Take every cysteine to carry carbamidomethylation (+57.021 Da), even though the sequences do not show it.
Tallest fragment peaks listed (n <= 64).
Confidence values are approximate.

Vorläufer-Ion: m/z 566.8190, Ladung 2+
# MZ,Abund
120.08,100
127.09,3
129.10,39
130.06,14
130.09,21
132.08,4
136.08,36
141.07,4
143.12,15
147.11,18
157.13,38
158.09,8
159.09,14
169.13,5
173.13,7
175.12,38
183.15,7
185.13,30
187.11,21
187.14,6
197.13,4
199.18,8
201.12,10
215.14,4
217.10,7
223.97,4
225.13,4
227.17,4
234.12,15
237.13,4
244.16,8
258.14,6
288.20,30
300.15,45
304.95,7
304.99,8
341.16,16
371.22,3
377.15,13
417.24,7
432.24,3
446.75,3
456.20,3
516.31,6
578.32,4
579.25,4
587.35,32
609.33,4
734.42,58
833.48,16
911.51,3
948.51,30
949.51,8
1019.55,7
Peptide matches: {"LADVFAVELR": "99%"}
Formula: C52H85N13O15; Calculated mass: 1131.6288 Da; Error: -4.7 ppm; Bonds covered: 9 of 9; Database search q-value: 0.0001; Measured neutral mass: 1131.623 Da; Residues the ladder does not order: none
Annotation:
imm F 120.08
a2 157.13
y1-17 158.09
y1 175.12
b2 185.13
y2 288.20
b3 300.15
y3 417.24
y4 516.31
y5 587.35
y6 734.42
y7 833.48
y8 948.51
y9 1019.55

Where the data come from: Taxonomy: Mus musculus. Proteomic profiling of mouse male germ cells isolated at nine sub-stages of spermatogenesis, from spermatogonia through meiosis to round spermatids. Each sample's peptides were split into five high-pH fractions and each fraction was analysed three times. Sample details: material: male germ cells; fraction: fraction 3. Proteins were subjected to digestion with trypsin. Instrument: Q Exactive HF; fragmentation: HCD.